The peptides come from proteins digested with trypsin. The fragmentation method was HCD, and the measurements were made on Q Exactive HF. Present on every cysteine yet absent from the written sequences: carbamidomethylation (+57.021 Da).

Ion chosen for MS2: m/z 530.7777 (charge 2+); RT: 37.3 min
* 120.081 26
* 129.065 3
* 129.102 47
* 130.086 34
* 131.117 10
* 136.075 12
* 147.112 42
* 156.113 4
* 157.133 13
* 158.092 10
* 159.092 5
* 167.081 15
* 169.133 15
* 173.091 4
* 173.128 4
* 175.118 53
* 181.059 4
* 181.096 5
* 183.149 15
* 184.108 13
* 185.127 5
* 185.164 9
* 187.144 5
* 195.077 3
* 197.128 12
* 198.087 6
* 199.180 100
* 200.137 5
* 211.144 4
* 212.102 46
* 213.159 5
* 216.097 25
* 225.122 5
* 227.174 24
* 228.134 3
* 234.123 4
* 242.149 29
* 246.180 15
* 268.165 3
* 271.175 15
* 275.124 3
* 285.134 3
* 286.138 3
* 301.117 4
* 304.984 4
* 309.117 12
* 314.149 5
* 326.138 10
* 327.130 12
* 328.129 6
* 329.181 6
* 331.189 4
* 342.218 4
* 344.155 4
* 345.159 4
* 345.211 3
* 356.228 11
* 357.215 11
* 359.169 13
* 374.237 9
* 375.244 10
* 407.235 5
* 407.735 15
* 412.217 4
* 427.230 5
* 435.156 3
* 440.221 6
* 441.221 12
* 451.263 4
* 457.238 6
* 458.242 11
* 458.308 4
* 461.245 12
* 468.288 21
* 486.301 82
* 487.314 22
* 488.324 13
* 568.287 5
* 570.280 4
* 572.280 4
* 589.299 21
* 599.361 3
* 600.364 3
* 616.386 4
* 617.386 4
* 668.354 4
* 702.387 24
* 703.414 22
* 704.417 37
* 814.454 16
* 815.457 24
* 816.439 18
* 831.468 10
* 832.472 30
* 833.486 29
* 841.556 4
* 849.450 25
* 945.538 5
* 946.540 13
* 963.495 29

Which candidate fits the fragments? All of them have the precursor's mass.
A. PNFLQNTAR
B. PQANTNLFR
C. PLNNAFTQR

A = PNFLQNTAR. Counting the matched b and y ions gives 8 for A, 2 for B and 3 for C.

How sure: 99%
Peak labels: {"120.081": "immonium F", "158.092": "y1-NH3", "175.118": "y1", "184.108": "a2", "195.077": "b2-NH3", "212.102": "b2", "344.155": "int. QNT", "359.169": "b3", "457.238": "int. LQNT", "461.245": "y4", "572.280": "y5-NH3", "589.299": "y5", "702.387": "y6", "849.450": "y7", "963.495": "y8"}